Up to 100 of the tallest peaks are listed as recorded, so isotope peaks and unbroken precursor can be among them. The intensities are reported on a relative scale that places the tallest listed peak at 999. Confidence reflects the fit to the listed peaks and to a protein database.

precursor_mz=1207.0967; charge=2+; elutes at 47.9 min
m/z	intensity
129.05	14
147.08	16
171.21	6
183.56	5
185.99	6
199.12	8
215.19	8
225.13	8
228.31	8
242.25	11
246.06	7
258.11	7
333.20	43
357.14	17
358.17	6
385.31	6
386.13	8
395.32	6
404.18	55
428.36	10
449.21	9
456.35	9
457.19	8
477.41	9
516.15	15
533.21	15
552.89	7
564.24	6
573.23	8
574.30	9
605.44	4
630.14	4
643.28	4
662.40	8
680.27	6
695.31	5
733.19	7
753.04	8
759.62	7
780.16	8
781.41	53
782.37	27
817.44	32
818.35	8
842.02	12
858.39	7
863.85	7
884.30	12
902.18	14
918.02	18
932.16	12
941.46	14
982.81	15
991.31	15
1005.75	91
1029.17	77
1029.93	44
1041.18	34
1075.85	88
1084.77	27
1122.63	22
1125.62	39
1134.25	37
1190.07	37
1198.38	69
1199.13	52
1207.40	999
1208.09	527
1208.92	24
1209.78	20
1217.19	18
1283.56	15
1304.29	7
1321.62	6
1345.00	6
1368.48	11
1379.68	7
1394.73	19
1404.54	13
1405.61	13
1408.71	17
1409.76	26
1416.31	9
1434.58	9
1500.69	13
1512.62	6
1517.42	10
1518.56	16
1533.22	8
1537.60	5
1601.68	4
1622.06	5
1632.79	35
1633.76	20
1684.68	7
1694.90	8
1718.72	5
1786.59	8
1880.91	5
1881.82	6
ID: VAADVKEYERENIDTFEASVK
Reliability: 99%
Formula: C105H165N27O38
Calculated monoisotopic mass: 2412.1809 Da
Matched intensity: 27%
Bonds covered: 15 of 20
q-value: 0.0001
Order not fixed by the main ion series: V1-A2, K6-Y8, R10-N12
Peak assignments:
147.08: y(1)
246.06: y(2)
333.20: y(3)
404.18: y(4)
533.21: y(5)
680.27: y(6)
781.41: y(7)
1408.71: y(12)
1537.60: y(13)
1029.17: y(17)^2
171.21: b(2)
242.25: b(3)
357.14: b(4)
456.35: b(5)
1404.54: b(12)
759.62: b(13)^2
1632.79: b(14)
1880.91: b(16)
1005.75: b(17)^2
1041.18: b(18)^2
1134.25: b(20)^2
129.05: y(1)-18
662.40: y(6)-18
842.02: y(14)-18^2
225.13: b(3)-17
695.31: b(7)-18
858.39: b(8)-18
1500.69: b(13)-17
1075.85: b(19)-18^2 or b(19)-17^2
1198.38: precursor-18^2
358.17: b(4) M+1
782.37: y(7) M+1
1405.61: b(12) M+1
1633.76: b(14) M+1
1881.82: b(16) M+1

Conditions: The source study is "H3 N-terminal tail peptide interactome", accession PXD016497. Organism of origin: Xenopus laevis. Sample details: material: egg extract; extract: biotinylated H3.3 N-terminal tail peptide pull-down, streptavidin beads. Proteins were digested with trypsin. Spectra from Orbitrap Fusion, fragmentation method HCD. Fragment m/z values are accurate only to about 0.5.